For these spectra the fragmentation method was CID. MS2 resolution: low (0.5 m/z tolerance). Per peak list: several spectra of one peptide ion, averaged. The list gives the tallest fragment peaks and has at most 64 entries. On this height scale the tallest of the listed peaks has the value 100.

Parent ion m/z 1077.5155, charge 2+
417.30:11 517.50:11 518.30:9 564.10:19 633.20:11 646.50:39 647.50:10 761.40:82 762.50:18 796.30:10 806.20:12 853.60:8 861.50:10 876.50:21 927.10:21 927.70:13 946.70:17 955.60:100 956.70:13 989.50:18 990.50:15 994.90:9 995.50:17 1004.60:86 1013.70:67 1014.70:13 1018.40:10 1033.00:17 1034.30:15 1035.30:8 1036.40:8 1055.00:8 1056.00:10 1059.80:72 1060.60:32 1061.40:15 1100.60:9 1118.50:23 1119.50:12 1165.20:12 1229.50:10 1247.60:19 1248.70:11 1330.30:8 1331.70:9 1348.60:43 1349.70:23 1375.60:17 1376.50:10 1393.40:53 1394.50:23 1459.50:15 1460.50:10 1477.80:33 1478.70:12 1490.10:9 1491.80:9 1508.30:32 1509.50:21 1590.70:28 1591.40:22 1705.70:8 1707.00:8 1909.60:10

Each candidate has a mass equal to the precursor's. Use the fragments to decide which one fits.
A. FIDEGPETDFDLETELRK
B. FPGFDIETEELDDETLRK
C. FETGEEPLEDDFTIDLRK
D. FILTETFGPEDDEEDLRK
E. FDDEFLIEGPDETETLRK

FPGFDIETEELDDETLRK (B). Number of matched b and y ions: 4 for A, 23 for B, 4 for C, 1 for D and 6 for E.

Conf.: 0.99
Fragment ions: {"517.50": "y4", "564.10": "b5", "646.50": "y5", "647.50": "y5 isotope", "761.40": "y6", "762.50": "y6 isotope", "806.20": "b7", "853.60": "y14++", "876.50": "y7", "927.10": "y15++", "955.60": "y16++", "989.50": "y8", "1018.40": "b9-H2O", "1036.40": "b9", "1100.60": "y9-H2O", "1118.50": "y9", "1119.50": "y9 isotope", "1229.50": "y10-H2O", "1247.60": "y10", "1248.70": "y10 isotope", "1348.60": "y11", "1349.70": "y11 isotope", "1375.60": "b12-H2O", "1376.50": "b12-H2O isotope", "1393.40": "b12", "1394.50": "b12 isotope", "1477.80": "y12", "1478.70": "y12 isotope", "1590.70": "y13", "1705.70": "y14"}